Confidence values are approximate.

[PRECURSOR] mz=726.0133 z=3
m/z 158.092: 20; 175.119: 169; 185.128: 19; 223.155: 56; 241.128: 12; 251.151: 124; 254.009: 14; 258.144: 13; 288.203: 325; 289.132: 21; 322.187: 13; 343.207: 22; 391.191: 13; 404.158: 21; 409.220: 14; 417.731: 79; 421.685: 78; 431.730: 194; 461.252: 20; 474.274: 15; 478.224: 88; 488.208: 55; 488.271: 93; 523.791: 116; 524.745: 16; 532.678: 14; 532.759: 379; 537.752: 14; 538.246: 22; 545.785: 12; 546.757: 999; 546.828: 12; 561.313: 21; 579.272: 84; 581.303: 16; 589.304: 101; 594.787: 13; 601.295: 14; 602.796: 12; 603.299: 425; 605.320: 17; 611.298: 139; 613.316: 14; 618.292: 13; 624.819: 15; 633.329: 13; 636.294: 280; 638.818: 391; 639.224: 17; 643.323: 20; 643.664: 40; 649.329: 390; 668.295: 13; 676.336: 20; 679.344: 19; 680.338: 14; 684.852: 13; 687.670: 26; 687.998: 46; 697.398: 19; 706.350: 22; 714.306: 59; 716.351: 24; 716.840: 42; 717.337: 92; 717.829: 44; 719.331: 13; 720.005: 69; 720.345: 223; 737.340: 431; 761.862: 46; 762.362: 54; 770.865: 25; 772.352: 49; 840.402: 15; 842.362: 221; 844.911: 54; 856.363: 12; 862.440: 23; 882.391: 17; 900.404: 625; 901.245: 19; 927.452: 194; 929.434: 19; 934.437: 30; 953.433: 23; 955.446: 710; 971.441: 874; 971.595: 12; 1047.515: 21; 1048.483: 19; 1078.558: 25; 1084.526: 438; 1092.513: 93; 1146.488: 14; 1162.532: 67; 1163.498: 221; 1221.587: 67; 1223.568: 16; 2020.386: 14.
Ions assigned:
  175.119 y1 +R
  391.191 y3 +SE
  478.224 y4 +S
  579.272 y5 +T
  636.294 y6 +G
  737.340 y7 +T
  900.404 y8 +Y
  971.441 y9 +A
  1084.526 y10 +L
  1221.587 y11 +H
  611.298 y11^2
  844.911 y15^2
  649.329 y17^3 +TR
  687.670 y18^3 +D
  488.208 b4
  714.306 b6 +PE
  842.362 b7 +Q
  421.685 b7^2
  955.446 b8 +I
  1092.513 b9 +H
  546.757 b9^2
  603.299 b10^2 +L
  638.818 b11^2 +A
  720.345 b12^2 +Y
  770.865 b13^2 +T
  158.092 y1-NH3
  719.331 y7-H2O
  882.391 y8-H2O
  953.433 y9-H2O
  537.752 b9-H2O^2
  538.246 b9-NH3^2
  594.787 b10-NH3^2
  761.862 b13-H2O^2
  762.362 b13-NH3^2
  927.452 a8
  720.005 precursor-H2O^3
  185.128 internal LA
  223.155 internal IH-CO
  251.151 internal IH
  322.187 internal HLA
  687.998 y18^3 M+1
Likeliest peptide: DDTRPEQIHLAYTGTSSER
Chance of being right: 99%
Could also be: none in contention
Mods: none; Elemental formula: C90H142N28O35; Error: -0.5 ppm; Bonds covered: 15 of 18; Taxon: Nematostella vectensis; Precursor neutral mass: 2175.018 Da; Peptide ends: one end was not made by the enzyme; Order taken from the database: T3-R4, P5-E6, S17-E18

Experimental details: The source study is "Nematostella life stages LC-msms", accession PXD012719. Sample origin: Nematostella vectensis. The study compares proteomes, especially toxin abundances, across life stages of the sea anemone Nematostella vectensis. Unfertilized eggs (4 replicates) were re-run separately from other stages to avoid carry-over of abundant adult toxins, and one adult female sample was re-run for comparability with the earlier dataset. The proteins underwent trypsin digestion. The measurements used Q Exactive as the mass spectrometer and HCD for fragmentation.